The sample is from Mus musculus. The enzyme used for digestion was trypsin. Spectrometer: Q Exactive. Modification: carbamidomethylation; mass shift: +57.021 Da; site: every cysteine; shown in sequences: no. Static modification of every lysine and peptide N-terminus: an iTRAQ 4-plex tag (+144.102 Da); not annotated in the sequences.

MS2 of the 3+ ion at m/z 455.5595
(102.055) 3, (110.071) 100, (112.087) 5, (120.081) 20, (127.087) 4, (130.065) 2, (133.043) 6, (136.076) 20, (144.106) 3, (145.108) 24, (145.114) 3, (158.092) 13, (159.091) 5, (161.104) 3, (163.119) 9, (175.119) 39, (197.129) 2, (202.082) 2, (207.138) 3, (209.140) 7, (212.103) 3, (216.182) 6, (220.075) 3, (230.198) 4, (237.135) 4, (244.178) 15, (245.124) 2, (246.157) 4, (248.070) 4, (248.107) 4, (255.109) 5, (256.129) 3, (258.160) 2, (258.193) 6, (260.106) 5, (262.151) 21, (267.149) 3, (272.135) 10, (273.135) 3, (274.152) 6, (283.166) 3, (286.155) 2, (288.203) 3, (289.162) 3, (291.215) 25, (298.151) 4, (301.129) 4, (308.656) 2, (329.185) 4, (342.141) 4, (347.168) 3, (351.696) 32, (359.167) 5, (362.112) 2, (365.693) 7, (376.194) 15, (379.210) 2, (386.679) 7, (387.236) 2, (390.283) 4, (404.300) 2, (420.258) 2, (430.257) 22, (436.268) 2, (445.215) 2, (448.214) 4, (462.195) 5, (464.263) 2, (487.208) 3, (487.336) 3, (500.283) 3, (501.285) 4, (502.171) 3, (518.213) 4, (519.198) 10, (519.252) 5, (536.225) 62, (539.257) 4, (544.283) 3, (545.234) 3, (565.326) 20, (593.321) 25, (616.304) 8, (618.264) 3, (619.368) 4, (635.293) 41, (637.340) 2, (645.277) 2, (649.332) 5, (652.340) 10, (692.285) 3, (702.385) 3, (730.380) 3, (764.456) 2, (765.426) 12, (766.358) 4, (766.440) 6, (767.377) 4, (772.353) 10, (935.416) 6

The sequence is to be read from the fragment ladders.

Given a precursor m/z of 455.5595 and a charge of 3+, the neutral mass equals 1363.657 Da.

From the C-terminus, the y series, with water plus one proton (19.018) as its origin:
y1 175.119: +156.101 = R
y2 289.162: +114.043 = N
y3 376.194: +87.032 = S
y4 536.225: +160.031 = C(+57.02)
y5 635.293: +99.068 = V
y6 772.353: +137.060 = H
y7 935.416: +163.063 = Y
What is left from the last y ion to MH+: 429.25 = tentatively E + R, or V + W, after taking off the terminal +144.10, order unknown

The b ladder begins at 1.007 (a proton) and is read from the N-terminus:
b1 244.178: +243.171 = V with the terminal +144.10
b2 430.257: +186.079 = W
b3 593.321: +163.064 = Y
b4 730.380: +137.059 = H

The matched sequence, VWYHVCSNR, has a theoretical mass of 1363.658 Da.

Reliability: very strong
Marked peaks:
110.07 → immonium H
536.23 → y4
635.29 → y5
175.12 → y1
593.32 → b3
145.11 → intact tag
430.26 → b2
136.08 → immonium Y
565.33 → a3
244.18 → b1
376.19 → y3
158.09 → y1-17
519.20 → y4-17
272.14 → y2-17
772.35 → y6
386.68 → y6^2
365.69 → b4^2
209.14 → HV-28 internal
216.18 → a1
133.04 → immonium C(cam)
935.42 → y7
112.09 → immonium R-17
159.09 → immonium W
260.11 → y4-17^2
359.17 → y3-17
248.07 → CS internal
301.13 → YH internal
237.14 → HV internal
518.21 → y4-18
289.16 → y2
618.26 → y5-17
730.38 → b4
273.14 → YH-28 internal
487.21 → WYH internal
220.08 → CS-28 internal
702.39 → a4
202.08 → SN internal
362.11 → CSN internal